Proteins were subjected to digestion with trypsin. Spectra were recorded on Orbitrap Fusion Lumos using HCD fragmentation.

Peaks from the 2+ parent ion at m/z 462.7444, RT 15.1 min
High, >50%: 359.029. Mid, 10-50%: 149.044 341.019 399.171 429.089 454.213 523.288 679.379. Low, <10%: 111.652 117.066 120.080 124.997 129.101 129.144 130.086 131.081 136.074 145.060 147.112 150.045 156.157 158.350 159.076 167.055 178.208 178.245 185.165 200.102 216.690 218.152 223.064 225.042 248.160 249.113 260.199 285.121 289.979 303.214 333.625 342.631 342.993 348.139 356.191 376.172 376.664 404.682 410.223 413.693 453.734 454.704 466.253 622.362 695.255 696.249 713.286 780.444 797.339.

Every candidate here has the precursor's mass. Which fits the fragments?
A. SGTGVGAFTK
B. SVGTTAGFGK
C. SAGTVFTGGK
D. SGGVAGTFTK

Answer: A

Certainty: 99%
Peak labels: 147.112 = y1, 248.160 = y2, 523.288 = y5, 622.362 = y6, 679.379 = y7, 145.060 = b2, 129.101 = y1-H2O, 130.086 = y1-NH3, 410.223 = y9-H2O 2+, 285.121 = b4-H2O, 117.066 = a2, 453.734 = precursor-H2O 2+, 120.080 = imm(F)